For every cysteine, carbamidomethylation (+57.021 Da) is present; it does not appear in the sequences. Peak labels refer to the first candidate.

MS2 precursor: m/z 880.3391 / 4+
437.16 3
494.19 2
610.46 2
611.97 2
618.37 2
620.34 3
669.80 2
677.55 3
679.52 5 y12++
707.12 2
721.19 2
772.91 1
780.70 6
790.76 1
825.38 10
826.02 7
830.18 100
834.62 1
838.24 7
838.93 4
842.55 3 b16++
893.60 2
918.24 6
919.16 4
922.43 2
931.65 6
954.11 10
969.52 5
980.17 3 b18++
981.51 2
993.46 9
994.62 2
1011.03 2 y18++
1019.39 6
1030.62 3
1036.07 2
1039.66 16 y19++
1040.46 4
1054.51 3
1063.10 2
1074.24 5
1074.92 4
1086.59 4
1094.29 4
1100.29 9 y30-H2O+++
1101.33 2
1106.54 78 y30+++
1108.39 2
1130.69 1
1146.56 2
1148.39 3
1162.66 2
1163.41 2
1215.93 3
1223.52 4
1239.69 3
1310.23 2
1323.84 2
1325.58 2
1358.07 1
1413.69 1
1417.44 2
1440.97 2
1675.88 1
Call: SNPDQADVDHDFVGDACDSDQDQDGDGHQDSR picked at isotope +1
Chance of being right: 0.45
Competing matches: SNPDQADVDHDFVGDACDSDQDQDGDGHQ(deam)DSR (0.30)
Observed mass: 3517.327 Da (M+1 peak)

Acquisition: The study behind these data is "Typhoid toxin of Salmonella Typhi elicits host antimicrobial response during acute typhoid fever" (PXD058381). Taxon: Homo sapiens. Enzyme: trypsin. How were the spectra acquired? On LTQ Orbitrap Elite, using CID. Low-resolution MS/MS; allow 0.5 m/z on fragment masses.